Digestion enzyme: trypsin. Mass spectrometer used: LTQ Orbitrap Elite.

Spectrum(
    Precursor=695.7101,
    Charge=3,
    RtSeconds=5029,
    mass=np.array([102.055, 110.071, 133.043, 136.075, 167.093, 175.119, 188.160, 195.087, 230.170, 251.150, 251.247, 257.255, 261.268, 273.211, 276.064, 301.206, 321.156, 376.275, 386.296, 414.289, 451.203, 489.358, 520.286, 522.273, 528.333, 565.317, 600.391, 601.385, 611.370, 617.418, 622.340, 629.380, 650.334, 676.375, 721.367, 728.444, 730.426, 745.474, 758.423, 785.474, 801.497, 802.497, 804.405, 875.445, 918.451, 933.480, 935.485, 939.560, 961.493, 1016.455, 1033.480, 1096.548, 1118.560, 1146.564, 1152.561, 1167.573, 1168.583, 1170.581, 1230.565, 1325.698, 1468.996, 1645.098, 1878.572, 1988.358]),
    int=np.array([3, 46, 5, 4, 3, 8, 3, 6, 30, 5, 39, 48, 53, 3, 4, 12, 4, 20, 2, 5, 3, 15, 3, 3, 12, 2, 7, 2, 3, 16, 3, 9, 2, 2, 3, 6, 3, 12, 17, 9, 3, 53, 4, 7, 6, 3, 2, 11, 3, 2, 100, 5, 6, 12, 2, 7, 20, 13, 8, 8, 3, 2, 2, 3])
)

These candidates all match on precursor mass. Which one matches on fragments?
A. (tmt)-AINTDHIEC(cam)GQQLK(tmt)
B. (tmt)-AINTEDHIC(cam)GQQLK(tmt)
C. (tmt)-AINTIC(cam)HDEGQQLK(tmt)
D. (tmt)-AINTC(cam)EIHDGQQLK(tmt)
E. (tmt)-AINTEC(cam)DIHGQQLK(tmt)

Candidate E. A count of matched b and y ions gives 9 for A, 10 for B, 10 for C, 11 for D and 14 for E.

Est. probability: 0.99
Annotated peaks: 376.28 [y(1)+]; 489.36 [y(2)+]; 617.42 [y(3)+]; 745.47 [y(4)+]; 802.50 [y(5)+]; 939.56 [y(6)+]; 301.21 [b(1)+]; 414.29 [b(2)+]; 528.33 [b(3)+]; 629.38 [b(4)+]; 758.42 [b(5)+]; 918.45 [b(6)+]; 1033.48 [b(7)+]; 1146.56 [b(8)+]; 600.39 [y(3)-NH3+]; 728.44 [y(4)-NH3+]; 785.47 [y(5)-NH3+]; 611.37 [b(4)-H2O+]; 1016.46 [b(7)-NH3+]; 273.21 [a(1)+]; 386.30 [a(2)+]; 601.39 [a(4)+]; 730.43 [a(5)+]; 167.09 [int HG-CO]; 195.09 [int HG]; 251.15 [int IH]; 276.06 [int C(cam)D]; 451.20 [int HGQQ]; 102.06 [immonium E]; 110.07 [immonium H]; 133.04 [immonium C(cam)]; 230.17 [intact tag]